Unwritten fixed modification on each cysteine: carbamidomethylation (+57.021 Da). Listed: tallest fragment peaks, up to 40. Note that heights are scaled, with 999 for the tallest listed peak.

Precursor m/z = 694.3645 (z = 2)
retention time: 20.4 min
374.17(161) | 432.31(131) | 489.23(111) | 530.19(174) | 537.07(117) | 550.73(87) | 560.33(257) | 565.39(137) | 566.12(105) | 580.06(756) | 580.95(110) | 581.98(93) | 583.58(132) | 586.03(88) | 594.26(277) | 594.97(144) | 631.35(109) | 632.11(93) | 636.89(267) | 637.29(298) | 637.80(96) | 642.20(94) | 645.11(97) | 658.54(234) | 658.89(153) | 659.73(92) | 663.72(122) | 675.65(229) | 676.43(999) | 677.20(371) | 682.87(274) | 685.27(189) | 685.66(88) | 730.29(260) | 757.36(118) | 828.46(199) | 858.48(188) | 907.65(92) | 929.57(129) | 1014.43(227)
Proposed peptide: AEEEAKVAADKAR
Conf.: 0.99
Mods: none; Formula: C57H98N18O22; Precursor error: +3.0 ppm; Share of listed intensity explained: 32%; Bonds covered: 9 of 12; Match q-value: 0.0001; Order not shown by the fragments: K11-R13
Peak labels: y11²⁺ 594.26; y7 730.29; y5 560.33; b10 1014.43; b8 828.46; parent-H2O²⁺ 685.27; y8 858.48; b5 530.19; y3 374.17; y12²⁺ 658.89; y9 929.57; b7 757.36; y4 489.23; y6 631.35

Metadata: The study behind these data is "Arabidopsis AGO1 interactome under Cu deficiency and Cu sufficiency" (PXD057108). Material from Arabidopsis thaliana was analysed. Sample details: strain: Col-0; material: seedlings; time: 12 days growth; extract: Strep-Tactin affinity purification of TST-AGO1 complexes. Proteolysis was carried out with trypsin. Mass spectrometer Orbitrap Fusion, fragmentation CID. Fragment tolerance: 0.5 m/z.